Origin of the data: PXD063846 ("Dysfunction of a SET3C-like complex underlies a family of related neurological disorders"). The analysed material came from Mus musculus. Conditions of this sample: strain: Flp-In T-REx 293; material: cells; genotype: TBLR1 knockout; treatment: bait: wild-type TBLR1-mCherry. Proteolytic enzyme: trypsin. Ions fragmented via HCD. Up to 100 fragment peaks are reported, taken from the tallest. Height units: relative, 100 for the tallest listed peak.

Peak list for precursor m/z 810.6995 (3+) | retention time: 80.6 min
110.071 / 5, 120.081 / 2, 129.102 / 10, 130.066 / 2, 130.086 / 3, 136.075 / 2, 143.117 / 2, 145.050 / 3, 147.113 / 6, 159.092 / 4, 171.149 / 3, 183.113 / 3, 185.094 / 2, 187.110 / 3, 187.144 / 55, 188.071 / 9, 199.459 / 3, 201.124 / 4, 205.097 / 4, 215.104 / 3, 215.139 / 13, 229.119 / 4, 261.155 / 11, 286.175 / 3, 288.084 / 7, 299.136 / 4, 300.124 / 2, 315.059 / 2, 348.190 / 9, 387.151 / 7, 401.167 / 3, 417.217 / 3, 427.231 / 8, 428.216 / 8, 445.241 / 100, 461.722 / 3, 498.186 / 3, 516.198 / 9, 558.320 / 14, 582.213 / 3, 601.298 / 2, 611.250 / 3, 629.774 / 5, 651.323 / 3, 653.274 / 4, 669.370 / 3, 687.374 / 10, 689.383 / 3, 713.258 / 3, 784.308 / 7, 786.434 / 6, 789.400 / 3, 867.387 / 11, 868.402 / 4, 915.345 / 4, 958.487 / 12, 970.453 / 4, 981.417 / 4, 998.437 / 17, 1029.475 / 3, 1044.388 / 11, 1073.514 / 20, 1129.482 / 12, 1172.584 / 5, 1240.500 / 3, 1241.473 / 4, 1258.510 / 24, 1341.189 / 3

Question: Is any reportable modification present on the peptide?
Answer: No, nothing to report.

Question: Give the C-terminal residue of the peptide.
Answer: Lysine, K.

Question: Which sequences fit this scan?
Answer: TIANNHTDMMEVDGDVEIPSNK
Reliability: 99%
Other contenders: none

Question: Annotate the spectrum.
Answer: y1 +K 147.113, y2 +N 261.155, y3 +S 348.190, y4 +P 445.241, y5 +I 558.320, y6 +E 687.374, y7 +V 786.434, y9 +GD 958.487, y10 +D 1073.514, y11 +V 1172.584, b2 +TI 215.139, b3 +A 286.175, b6 +NNH 651.323, b8 +TD 867.387, b9 +M 998.437, b10 +M 1129.482, b11 +E 1258.510, b11++ 629.774, y1-H2O 129.102, y1-NH3 130.086, y4-H2O 427.231, y4-NH3 428.216, y6-H2O 669.370, b9-NH3 981.417, b11-H2O 1240.500, b11-NH3 1241.473, a2 187.144, int(PS) 185.094, int(VD-CO) 187.110, int(EV-CO) 201.124, int(VD) 215.104, int(EV) 229.119, int(DGD) 288.084, int(PSN) 299.136, int(VDGD) 387.151, int(EVDG) 401.167, immonium H 110.071

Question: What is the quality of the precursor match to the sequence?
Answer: That is an error of -3.0 ppm, since the calculated m/z is 810.7019.

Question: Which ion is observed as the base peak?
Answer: It is y4 at m/z 445.241: the last 4 residues (PSNK), charge 1+.